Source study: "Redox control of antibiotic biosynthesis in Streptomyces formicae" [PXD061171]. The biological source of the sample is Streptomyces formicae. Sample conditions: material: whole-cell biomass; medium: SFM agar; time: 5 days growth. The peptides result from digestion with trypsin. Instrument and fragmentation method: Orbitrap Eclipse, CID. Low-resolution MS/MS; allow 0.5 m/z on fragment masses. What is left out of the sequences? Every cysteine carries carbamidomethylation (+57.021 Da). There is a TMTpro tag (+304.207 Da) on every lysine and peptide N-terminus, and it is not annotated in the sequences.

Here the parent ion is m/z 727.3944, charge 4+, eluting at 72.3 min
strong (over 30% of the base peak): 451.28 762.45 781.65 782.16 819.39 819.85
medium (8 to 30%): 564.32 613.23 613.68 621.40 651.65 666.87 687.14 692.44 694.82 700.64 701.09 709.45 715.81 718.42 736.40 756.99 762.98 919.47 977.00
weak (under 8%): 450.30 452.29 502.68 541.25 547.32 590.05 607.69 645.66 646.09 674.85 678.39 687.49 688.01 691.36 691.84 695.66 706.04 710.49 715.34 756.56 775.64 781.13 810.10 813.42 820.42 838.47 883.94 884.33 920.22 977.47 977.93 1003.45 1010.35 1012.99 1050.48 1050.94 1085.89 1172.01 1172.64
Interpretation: QVDDLDTKDQADFADGLK (firm)
PTMs: only the fixed ones
Elemental formula: C108[13C]21H207N25[15N]6O43
Share of listed intensity explained: 42%
Backbone bonds with an ion: 11 of 17
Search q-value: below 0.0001
Source protein: Small secreted protein (KY5_4363, A0A291QCF2)
Residues: 131-148
Observed mass: 2905.548 Da
Stretches of unproven order: Q1-D4, L5-K8
Annotated peaks:
m/z 451.28: y1
m/z 452.29: y1 isotope
m/z 547.32: y2-NH3
m/z 564.32: y2
m/z 621.40: y3
m/z 692.44: y10^2+
m/z 715.81: y14^3+
m/z 718.42: y4-H2O
m/z 736.40: y4
m/z 762.45: b4 or b8^2+
m/z 819.85: b9^2+
m/z 883.94: b10^2+
m/z 919.47: b11^2+
m/z 977.00: b12^2+
m/z 1050.48: b13^2+
m/z 1172.01: b16^2+